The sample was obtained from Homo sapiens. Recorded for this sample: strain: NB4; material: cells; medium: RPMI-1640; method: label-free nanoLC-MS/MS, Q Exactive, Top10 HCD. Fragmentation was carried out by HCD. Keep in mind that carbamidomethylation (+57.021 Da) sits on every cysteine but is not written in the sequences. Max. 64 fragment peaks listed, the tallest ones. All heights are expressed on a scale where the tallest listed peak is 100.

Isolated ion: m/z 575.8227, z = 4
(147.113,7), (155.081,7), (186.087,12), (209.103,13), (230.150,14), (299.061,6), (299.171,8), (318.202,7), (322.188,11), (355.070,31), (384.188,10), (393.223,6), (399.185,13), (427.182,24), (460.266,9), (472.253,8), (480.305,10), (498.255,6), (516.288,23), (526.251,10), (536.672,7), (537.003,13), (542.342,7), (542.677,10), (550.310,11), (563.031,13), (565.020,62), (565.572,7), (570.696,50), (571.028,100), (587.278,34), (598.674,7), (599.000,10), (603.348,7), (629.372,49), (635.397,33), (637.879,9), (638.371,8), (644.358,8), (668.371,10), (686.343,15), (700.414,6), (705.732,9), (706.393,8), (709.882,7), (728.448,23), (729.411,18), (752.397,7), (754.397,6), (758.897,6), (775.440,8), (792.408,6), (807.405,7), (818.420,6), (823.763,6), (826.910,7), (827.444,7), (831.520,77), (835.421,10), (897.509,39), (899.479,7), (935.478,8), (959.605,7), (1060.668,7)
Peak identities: [(186.087, "b2"), (299.171, "b3"), (318.202, "y5^2"), (322.188, "internal LAH"), (393.223, "internal ALAH"), (480.305, "y8^2"), (598.674, "y15^3"), (629.372, "y11-NH3^2"), (635.397, "y5"), (637.879, "y11^2"), (644.358, "y16^3"), (705.732, "y18^3"), (729.411, "y19^3"), (775.440, "y13^2"), (831.520, "y7"), (897.509, "y15^2"), (959.605, "y8"), (1060.668, "y9")]
Call: [+43.0058]-AALAHPFFQDVTKPVPHLRL
Certainty: 99%
PTMs: carbamylation on the N-terminus
Formula: C108H166N30O26
Backbone bonds with an ion: 11 of 19
Precursor neutral mass: 2299.262 Da
Order taken from the database: P6-F7, F8-Q9, D10-V11, P14-V15, P16-L20